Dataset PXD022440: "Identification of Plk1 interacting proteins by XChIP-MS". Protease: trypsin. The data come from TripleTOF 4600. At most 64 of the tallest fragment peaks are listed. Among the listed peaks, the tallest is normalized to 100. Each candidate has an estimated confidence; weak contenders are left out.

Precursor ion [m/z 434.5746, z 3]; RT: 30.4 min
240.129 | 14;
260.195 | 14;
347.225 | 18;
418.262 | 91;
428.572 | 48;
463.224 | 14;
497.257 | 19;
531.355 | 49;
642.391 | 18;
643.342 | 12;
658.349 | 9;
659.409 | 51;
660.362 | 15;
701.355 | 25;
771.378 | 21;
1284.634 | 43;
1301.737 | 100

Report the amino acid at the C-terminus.
It is lysine (K).

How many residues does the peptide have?
Number of residues: 11.

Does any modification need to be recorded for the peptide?
No, none to report.

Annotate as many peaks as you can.
418.262  y4
659.409  y6
531.355  y5
428.572  precursor-H2O^3
771.378  b6
347.225  y3
642.391  y6-NH3
260.195  y2

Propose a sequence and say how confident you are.
  QKEQEQIASLK (very strong, 99%)